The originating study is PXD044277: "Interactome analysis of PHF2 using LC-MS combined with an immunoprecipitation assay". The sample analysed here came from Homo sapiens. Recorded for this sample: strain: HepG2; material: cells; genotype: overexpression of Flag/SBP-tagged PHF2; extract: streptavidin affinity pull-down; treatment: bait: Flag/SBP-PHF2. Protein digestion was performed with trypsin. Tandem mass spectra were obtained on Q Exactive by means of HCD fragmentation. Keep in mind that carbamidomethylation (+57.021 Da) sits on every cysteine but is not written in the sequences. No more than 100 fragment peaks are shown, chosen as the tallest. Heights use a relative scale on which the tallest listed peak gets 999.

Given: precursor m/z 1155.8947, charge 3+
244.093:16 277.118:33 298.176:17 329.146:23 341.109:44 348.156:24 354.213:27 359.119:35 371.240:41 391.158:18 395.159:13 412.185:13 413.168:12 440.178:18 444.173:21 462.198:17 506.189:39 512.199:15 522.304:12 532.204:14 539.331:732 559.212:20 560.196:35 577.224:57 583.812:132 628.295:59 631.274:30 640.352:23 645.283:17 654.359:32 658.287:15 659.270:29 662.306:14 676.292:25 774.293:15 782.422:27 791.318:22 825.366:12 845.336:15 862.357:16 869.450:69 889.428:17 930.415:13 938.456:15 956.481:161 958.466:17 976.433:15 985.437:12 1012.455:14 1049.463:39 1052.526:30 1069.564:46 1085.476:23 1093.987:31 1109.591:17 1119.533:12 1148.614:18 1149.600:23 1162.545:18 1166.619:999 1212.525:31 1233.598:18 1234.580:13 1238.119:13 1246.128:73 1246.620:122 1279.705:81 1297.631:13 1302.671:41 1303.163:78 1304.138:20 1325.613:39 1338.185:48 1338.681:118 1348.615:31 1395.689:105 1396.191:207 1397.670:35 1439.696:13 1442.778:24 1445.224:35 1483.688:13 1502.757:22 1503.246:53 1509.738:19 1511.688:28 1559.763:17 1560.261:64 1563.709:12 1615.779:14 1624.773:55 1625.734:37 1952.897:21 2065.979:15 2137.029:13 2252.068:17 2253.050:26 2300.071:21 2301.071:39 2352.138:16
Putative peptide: AFENDVDALCNLRD(-18.01)FFNYLPLSSQDPAPVR
Estimated confidence: favoured
What each peak is: {"int(EN)": 244.093, "int(FE)": 277.118, "int(PLS)": 298.176, "int(NDV)": 329.146, "int(END-H2O)": 341.109, "b3": 348.156, "y3-NH3": 354.213, "int(END)": 359.119, "y3": 371.240, "int(QDPA)": 412.185, "int(NDVD)": 444.173, "b4": 462.198, "int(FEND)": 506.189, "y5-NH3": 522.304, "y5": 539.331, "b5-H2O": 559.212, "b5-NH3": 560.196, "b5": 577.224, "y11++": 583.812, "int(PLSSQD)": 628.295, "y12++": 640.352, "y6": 654.359, "b6-H2O": 658.287, "b6-NH3": 659.270, "b6": 676.292, "b7-NH3": 774.293, "y7": 782.422, "b7": 791.318, "b8-NH3": 845.336, "b8": 862.357, "y8": 869.450, "y9-H2O": 938.456, "y9": 956.481, "b17++": 1012.455, "y18++": 1052.526, "y10": 1069.564, "b18-NH3++": 1085.476, "b18++": 1093.987, "y11-H2O": 1148.614, "y11-NH3": 1149.600, "y11": 1166.619, "y21++": 1246.128, "y21++ M+1": 1246.620, "y12": 1279.705, "y22++": 1302.671, "y22++ M+1": 1303.163, "y23++": 1338.185, "y23++ M+1": 1338.681, "y24++": 1395.689, "y24++ M+1": 1396.191, "b24-H2O++": 1397.670, "y13": 1442.778, "y25++": 1445.224, "y26++": 1502.757, "y26++ M+1": 1503.246, "y27++": 1559.763, "y28-NH3++": 1615.779, "b19": 2300.071, "b19 M+1": 2301.071}